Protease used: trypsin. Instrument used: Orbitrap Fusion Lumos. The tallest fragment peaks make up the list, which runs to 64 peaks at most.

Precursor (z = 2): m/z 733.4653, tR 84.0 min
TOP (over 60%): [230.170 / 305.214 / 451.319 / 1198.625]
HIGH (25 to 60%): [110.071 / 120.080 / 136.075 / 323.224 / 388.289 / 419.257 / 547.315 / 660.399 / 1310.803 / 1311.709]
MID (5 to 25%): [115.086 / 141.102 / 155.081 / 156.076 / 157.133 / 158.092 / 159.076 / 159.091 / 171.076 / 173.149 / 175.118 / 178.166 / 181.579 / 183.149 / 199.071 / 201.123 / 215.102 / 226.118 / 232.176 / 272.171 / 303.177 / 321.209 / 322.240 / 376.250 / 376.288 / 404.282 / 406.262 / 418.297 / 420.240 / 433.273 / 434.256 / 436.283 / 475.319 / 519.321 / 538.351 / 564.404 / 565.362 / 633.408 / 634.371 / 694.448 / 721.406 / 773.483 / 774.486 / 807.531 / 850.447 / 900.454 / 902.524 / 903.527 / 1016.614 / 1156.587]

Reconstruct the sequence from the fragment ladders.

A neutral mass of 1464.916 Da follows from the precursor at m/z 733.4653 with charge 2+.

Reading from the N-terminal end, the b series starts at a proton (1.007):
b1 419.257: +418.250 = N with the terminal +304.21
b2 547.315: +128.058 = Q
b3 660.399: +113.084 = L/I
b4 773.483: +113.084 = L/I
b5 902.524: +129.041 = E
Interval from the last b ion to the full peptide (MH+ less H2O): 545.39 = a gap that could be K(+304.21) + L/I

So far the sequence reads [TMTpro]-NQLLE<545.39>, with masses in place of the unread parts. L stands for leucine or isoleucine, which have the same mass.

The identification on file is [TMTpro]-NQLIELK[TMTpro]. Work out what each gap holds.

545.39 = LK[TMTpro] (calculated 545.386)
Total: 1464.916 Da calculated, 1464.916 Da from the precursor.

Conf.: very likely
What each peak is: 451.319 = y1, 305.214 = intact tag, 547.315 = b2, 660.399 = b3, 419.257 = b1, 564.404 = y2, 773.483 = b4, 519.321 = a2, 902.524 = b5